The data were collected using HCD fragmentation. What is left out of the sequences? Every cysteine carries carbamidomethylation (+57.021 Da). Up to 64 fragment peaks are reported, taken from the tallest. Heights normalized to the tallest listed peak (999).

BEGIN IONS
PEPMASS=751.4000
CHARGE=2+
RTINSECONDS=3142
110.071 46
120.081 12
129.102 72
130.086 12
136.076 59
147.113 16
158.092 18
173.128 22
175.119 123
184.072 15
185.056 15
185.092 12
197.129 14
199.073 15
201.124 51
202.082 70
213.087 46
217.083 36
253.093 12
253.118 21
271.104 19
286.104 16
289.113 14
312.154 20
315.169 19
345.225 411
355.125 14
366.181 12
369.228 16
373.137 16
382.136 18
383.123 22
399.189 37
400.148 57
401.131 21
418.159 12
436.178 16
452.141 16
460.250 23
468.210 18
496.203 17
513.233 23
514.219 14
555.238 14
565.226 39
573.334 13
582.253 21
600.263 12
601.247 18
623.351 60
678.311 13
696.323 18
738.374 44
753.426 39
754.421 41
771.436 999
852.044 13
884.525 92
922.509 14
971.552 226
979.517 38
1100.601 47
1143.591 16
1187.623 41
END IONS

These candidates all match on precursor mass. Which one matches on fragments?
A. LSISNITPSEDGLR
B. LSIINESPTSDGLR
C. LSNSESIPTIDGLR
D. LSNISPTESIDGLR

Candidate C, LSNSESIPTIDGLR. b and y ions matched in the spectrum: 4 for A, 4 for B, 11 for C and 7 for D.

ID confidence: near certain, 99%
Marked peaks: y1 at 175.119; y3 at 345.225; y4 at 460.250; y5 at 573.334; y7 at 771.436; y8 at 884.525; y9 at 971.552; y10 at 1100.601; y11 at 1187.623; b2 at 201.124; b3 at 315.169; y1-NH3 at 158.092; y7-H2O at 753.426; y7-NH3 at 754.421; b5-H2O at 513.233; b5-NH3 at 514.219; b6-H2O at 600.263; b6-NH3 at 601.247; a2 at 173.128; SN-H2O internal at 184.072; SE-H2O internal at 199.073; SN internal at 202.082; SE internal at 217.083; SNS-H2O internal at 271.104; SNS internal at 289.113; SNSE internal at 418.159